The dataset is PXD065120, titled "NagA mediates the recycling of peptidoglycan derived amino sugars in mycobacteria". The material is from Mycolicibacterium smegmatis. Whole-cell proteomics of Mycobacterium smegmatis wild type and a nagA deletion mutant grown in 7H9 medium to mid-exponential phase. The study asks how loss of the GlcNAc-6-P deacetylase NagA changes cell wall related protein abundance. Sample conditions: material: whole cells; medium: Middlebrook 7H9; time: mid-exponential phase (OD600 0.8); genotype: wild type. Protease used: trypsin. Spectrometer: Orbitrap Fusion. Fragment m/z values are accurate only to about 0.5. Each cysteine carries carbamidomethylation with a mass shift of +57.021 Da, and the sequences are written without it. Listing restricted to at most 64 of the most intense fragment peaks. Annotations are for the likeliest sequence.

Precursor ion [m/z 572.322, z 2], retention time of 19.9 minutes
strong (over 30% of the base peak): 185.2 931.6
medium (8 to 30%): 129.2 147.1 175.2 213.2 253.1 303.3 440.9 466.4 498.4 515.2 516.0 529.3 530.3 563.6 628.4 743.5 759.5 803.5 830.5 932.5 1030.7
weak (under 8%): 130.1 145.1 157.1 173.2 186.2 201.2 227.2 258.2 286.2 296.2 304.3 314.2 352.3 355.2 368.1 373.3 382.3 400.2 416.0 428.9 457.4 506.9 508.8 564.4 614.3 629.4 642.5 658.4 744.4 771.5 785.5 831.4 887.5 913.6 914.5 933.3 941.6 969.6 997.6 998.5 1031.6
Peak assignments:
147.1  y(1)+ +K
373.3  y(3)+ +PE
658.4  y(5)+ +RE
759.5  y(6)+ +T
830.5  y(7)+ +A
416.0  y(7)++
931.6  y(8)+ +T
466.4  y(8)++
1030.7  y(9)+ +V
516.0  y(9)++
213.2  b(2)+ +IV
314.2  b(3)+ +T
642.5  b(6)+ +ATR
771.5  b(7)+ +E
997.6  b(9)+ +PE
129.2  y(1)-H2O+
258.2  y(2)-H2O+
913.6  y(8)-H2O+
296.2  b(3)-H2O+
185.2  a(2)+
286.2  a(3)+
743.5  a(7)+
969.6  a(9)+
563.6  p-H2O++
831.4  y(7)+ M+1
932.5  y(8)+ M+1
998.5  b(9)+ M+1
1031.6  y(9)+ M+1
Candidates, best first:
1) IVTATREPEK (99%)
Mods: none; Formula: C49H86N14O17; Calculated mass: 1142.6295 Da; Explained intensity: 65%; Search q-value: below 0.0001; Measured neutral mass: 1142.629 Da